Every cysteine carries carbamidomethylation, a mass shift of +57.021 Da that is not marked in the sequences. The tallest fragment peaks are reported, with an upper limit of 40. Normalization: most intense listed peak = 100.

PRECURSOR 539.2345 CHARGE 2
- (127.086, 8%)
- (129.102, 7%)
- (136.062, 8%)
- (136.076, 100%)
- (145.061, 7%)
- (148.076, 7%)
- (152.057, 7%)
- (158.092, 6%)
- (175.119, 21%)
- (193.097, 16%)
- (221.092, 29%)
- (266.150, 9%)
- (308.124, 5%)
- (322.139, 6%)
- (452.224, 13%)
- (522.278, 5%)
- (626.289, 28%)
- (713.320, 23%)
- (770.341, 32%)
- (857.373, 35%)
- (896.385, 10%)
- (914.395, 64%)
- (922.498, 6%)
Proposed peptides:
1. YGSGSSSGGYR: 0.99
Modified residues: none | Mass error: +2.0 ppm | Protein's organism: Homo sapiens | Observed mass: 1076.454 Da
Peak annotations: imm Y = 136.076, GS internal = 145.061, y1-NH3 = 158.092, y1 = 175.119, a2 = 193.097, b2 = 221.092, b3 = 308.124, y4 = 452.224, y6 = 626.289, y7 = 713.320, y8 = 770.341, y9 = 857.373, y10-H2O = 896.385, y10 = 914.395

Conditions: Sample species: Homo sapiens. The sample: clinical group: histologically normal; time: adult; material: CD8+ T cells; extract: SDS-PAGE gel protein fractionation; method: gel fractionation, LTQ Orbitrap Elite; fraction: 01. MS/MS fragmentation: HCD.